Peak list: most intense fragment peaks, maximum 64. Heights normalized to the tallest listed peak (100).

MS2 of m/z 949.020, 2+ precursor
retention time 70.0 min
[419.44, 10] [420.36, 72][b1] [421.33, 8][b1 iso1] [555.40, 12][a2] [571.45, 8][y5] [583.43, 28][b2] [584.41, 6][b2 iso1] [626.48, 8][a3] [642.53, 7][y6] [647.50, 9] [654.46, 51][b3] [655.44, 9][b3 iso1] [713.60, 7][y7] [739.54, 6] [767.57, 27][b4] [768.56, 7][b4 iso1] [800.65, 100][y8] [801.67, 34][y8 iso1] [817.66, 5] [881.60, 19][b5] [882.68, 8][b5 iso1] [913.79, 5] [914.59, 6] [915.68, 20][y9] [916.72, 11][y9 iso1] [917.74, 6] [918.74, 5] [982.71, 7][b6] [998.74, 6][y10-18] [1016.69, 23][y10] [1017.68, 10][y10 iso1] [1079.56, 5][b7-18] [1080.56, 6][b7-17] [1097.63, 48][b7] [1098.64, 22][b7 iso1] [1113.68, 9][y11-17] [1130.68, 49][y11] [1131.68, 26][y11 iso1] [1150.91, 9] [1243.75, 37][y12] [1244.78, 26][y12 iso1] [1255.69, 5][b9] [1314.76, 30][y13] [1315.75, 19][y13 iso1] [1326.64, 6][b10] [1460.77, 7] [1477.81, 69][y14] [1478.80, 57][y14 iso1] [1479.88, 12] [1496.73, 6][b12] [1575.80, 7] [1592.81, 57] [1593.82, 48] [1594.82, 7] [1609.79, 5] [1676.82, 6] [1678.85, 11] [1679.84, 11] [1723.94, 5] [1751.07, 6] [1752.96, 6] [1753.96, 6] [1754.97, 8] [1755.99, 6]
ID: [iTRAQ8plex]-DYALNTDSAAGLLIR
Confidence in the match: 0.99
Not ruled out: none
Modifications: an iTRAQ 8-plex tag on the N-terminus
Explained intensity: 77%
Cleavages seen: 11 of 14
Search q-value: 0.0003
Source protein: Ral GTPase-activating protein subunit beta (rCG_32194, A6JWW9)
Measured neutral mass: 1896.025 Da

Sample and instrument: Material from Rattus rattus was analysed. The peptides result from digestion with trypsin. MS/MS on LTQ Orbitrap Velos, fragmentation by CID. Fragment m/z values are accurate only to about 0.5.